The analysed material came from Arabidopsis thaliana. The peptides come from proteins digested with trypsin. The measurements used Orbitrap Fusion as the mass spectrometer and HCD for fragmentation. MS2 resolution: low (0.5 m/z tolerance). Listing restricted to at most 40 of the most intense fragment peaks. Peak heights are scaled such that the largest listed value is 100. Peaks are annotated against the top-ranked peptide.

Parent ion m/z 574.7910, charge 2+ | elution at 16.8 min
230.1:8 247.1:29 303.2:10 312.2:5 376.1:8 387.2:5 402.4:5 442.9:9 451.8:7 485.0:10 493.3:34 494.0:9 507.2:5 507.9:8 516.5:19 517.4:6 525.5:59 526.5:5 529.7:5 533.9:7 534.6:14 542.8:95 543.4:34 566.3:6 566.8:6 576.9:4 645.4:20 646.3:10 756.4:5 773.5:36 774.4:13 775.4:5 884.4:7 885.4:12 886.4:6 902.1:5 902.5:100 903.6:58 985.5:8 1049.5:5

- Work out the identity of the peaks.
    303.2 y(2) +KR
  402.4 y(3) +V
  516.5 y(4) +N
  645.4 y(5) +E
  773.5 y(6) +Q
  387.2 y(6)^2
  902.5 y(7) +E
  451.8 y(7)^2
  1049.5 y(8) +M(ox)
  525.5 y(8)^2
  247.1 b(2) +VM(ox)
  376.1 b(3) +E
  756.4 y(6)-17
  884.4 y(7)-18
  885.4 y(7)-17
  442.9 y(7)-18^2
  230.1 b(2)-17
  517.4 y(4) isotope
  646.3 y(5) isotope
  774.4 y(6) isotope
  886.4 y(7)-17 isotope
  903.6 y(7) isotope

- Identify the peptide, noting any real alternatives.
  VM(ox)EQENVKR
ID confidence: very strong, 99%

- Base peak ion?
  m/z 902.5 is identified as y(7), representing the last 7 residues (EQENVKR), charge 1+.

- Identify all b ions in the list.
  b2 and b3.

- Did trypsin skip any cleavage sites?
  The missed-cleavage count is 1, with no cut after K8.